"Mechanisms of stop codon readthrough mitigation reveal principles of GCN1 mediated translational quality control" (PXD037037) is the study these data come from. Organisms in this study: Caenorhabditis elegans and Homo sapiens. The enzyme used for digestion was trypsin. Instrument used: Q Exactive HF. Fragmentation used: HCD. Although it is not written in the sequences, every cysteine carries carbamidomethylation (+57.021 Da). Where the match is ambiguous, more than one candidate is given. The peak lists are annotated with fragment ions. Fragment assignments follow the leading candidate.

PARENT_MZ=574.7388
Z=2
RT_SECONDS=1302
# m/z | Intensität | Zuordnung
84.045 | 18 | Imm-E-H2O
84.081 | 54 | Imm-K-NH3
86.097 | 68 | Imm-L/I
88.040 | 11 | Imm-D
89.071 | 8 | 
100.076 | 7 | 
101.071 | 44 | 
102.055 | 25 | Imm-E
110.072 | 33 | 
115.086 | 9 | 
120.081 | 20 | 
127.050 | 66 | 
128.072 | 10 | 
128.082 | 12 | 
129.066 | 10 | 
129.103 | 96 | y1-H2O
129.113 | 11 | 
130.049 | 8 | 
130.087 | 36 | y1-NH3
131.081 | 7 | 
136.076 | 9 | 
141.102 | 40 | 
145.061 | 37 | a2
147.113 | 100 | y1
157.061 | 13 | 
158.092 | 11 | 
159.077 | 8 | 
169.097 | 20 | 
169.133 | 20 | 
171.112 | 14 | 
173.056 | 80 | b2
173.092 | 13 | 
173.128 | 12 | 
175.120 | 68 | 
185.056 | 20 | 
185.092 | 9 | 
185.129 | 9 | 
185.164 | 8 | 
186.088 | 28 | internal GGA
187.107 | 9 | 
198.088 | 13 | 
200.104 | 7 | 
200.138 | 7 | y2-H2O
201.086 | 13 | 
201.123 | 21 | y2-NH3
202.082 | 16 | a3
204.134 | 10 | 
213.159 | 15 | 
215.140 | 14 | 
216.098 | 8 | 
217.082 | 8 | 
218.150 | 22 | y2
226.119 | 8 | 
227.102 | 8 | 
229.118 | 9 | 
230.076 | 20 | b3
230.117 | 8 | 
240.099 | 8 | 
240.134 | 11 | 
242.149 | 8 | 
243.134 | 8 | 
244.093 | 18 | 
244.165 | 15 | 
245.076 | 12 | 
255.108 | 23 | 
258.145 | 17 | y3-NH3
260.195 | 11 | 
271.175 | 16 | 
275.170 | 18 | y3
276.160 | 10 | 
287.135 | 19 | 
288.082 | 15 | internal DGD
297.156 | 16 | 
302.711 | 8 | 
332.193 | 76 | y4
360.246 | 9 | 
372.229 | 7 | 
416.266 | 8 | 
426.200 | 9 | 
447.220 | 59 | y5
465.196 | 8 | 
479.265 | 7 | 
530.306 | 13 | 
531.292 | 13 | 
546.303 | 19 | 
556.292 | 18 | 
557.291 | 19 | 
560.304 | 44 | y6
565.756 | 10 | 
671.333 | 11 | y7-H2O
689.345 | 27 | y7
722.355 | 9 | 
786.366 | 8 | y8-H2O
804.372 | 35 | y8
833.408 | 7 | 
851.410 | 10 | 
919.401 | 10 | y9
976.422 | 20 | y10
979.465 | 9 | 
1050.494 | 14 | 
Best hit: GDGDDEIDGGAK
Conf.: 99%
Mods: none
Elemental formula: C44H69N13O23
Precursor error: +0.1 ppm
Share of listed intensity explained: 49%
From protein: Phospholipase (pld-1, G5EDU3)
Position in protein: 976-987
Species: Caenorhabditis elegans
Observed mass: 1147.463 Da
Stretches of unproven order: G1-D2